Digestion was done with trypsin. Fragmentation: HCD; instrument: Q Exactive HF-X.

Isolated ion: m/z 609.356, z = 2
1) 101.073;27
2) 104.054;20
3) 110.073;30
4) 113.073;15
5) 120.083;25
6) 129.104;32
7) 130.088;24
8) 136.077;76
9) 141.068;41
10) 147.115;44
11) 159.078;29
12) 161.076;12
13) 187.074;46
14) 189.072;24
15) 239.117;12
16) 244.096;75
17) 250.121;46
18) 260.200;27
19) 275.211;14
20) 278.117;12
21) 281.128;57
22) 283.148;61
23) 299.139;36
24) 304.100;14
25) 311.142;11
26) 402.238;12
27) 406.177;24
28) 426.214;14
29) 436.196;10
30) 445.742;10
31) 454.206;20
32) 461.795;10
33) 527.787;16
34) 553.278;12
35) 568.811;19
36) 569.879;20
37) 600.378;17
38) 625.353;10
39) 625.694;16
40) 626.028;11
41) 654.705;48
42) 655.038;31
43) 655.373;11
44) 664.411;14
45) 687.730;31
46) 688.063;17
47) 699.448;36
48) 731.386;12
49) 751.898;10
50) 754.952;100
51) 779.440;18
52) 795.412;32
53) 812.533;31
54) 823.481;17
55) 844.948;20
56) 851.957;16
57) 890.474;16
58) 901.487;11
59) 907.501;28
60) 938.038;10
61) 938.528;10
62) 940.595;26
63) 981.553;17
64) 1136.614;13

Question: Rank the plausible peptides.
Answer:
- NYQIVVVTGPK (confidence 99%)

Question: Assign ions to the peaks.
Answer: 101.073 imm(Q); 129.104 y1-H2O; 130.088 y1-NH3; 136.077 imm(Y); 147.115 y1; 250.121 a2; 278.117 b2; 402.238 y4; 406.177 b3; 461.795 y9-H2O 2+; 600.378 y6; 699.448 y7; 812.533 y8; 940.595 y9